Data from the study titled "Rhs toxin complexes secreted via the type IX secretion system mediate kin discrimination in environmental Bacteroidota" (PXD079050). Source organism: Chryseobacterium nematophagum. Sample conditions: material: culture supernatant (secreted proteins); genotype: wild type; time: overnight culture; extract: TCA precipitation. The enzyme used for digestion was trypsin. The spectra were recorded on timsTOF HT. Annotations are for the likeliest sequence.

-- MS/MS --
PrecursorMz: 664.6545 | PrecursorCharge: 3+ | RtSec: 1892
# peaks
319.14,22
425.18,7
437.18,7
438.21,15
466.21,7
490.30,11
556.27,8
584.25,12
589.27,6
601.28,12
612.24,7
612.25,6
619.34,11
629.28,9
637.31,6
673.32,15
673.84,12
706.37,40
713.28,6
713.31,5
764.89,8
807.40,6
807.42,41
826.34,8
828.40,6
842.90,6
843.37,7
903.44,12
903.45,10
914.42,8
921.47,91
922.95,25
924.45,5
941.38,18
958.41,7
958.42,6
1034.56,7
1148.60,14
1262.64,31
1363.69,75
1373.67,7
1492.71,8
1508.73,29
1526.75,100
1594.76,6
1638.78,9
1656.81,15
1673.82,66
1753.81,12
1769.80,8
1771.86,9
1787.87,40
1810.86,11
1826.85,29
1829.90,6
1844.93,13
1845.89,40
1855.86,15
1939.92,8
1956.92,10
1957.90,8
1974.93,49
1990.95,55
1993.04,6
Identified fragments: y4 = 490.30, y5 +E = 619.34, y6 +S = 706.37, y7 +T = 807.42, y8 +N = 921.47, y9 +L = 1034.56, y10 +N = 1148.60, y11 +N = 1262.64, y12 +T = 1363.69, y13 +Y = 1526.75, y14 +F = 1673.82, y15 +N = 1787.87, y16^2 +G = 922.95, b3 +FGN = 319.14, b4 +F = 466.21, b5 +Y = 629.28, b8 +TNN = 958.41, y8-H2O = 903.45, y12-NH3^2 = 673.84, y13-H2O = 1508.73, y14-NH3 = 1656.81, y14-H2O^2 = 828.40, y16-H2O = 1826.85, b5-NH3 = 612.24, b7-H2O = 826.34, b8-NH3 = 941.38, b16-H2O^2 = 914.42, a4 = 438.21, a5 = 601.28, int. NFY = 425.18
Match: FGNFYTNNLNTSENTKK
Estimated confidence: 99%
Lower-ranked matches: n/a
PTMs: none
Molecular formula: C87H130N24O30
Calculated monoisotopic mass: 1990.9385 Da
Precursor error: +1.6 ppm
Intensity explained: 66%
Cleavages seen: 13 of 16
Protein match: T9SS C-terminal target domain-containing protein (D1632_09290, A0A3M7LDS2)
Location: 447-463
Measured neutral mass: 1990.942 Da
Termini: one end was not made by the enzyme